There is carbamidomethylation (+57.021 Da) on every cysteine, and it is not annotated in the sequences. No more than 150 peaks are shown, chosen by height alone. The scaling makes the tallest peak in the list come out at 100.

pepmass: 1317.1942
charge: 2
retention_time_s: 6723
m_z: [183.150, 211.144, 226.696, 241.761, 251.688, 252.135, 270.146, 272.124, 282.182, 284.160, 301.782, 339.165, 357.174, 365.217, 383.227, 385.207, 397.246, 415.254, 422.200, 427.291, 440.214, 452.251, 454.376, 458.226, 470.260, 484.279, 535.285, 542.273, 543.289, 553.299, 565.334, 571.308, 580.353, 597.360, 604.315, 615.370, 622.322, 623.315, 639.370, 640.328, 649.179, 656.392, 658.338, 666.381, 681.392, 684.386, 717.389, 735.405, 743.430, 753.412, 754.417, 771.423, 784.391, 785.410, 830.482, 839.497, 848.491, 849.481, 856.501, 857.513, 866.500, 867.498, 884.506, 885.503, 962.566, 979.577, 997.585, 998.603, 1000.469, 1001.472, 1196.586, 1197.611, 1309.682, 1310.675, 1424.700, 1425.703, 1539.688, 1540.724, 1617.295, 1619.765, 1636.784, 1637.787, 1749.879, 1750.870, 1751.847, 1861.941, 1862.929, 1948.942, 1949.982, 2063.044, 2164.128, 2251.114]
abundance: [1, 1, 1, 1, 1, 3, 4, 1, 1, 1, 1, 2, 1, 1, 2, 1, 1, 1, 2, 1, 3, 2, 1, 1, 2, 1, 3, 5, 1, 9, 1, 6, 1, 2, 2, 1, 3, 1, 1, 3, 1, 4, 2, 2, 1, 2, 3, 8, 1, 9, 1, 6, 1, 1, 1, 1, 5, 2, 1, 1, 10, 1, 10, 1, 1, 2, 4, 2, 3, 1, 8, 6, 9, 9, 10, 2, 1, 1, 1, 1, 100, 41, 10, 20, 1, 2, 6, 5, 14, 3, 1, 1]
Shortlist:
1. LPATSTLSLIPDDLPVSELEGYFR, confident, 99%
Modifications: none
Calculated mass: 2632.3636 Da
Precursor error: +3.9 ppm
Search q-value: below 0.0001
Neutral mass: 2632.374 Da
Residues whose order the peaks leave open: L1-P2, P11-D12, P15-V16, S17-E18, L19-E20, G21-R24
Matched peaks: 542.273 [y4] | 784.391 [y6] | 1000.469 [y8] | 1196.586 [y10] | 1309.682 [y11] | 1424.700 [y12] | 1636.784 [y14] | 1749.879 [y15] | 1862.929 [y16] | 1949.982 [y17] | 2063.044 [y18] | 2164.128 [y19] | 2251.114 [y20] | 211.144 [b2] | 282.182 [b3] | 383.227 [b4] | 470.260 [b5] | 571.308 [b6] | 684.386 [b7] | 771.423 [b8] | 884.506 [b9] | 997.585 [b10] | 1619.765 [y14-NH3] | 365.217 [b4-H2O] | 452.251 [b5-H2O] | 553.299 [b6-H2O] | 666.381 [b7-H2O] | 753.412 [b8-H2O] | 866.500 [b9-H2O] | 979.577 [b10-H2O] | 183.150 [a2] | 656.392 [a7] | 743.430 [a8] | 252.135 [int PAT-H2O] | 270.146 [int PAT] | 284.160 [int PVS] | 357.174 [int PATS] | 397.246 [int LPVS] | 415.254 [int TLSL] | 427.291 [int LSLI] | 458.226 [int PATST] | 754.417 [b8-H2O isotope] | 867.498 [b9-H2O isotope] | 885.503 [b9 isotope] | 1001.472 [y8 isotope] | 1310.675 [y11 isotope] | 1425.703 [y12 isotope] | 1637.787 [y14 isotope] | 1750.870 [y15 isotope]

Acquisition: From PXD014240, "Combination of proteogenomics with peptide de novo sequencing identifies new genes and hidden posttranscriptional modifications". Taxonomy: Sordaria macrospora. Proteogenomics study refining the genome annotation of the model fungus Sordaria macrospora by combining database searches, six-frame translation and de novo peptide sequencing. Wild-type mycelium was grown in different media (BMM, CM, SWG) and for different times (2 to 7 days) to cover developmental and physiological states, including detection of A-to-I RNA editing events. Conditions of this sample: strain: R19027 (wild type); genotype: wild type; genome: PRJNA391581; material: mycelium; time: 7 days; medium: BMM liquid medium; method: trypsin digestion, pH 8. Digested with trypsin.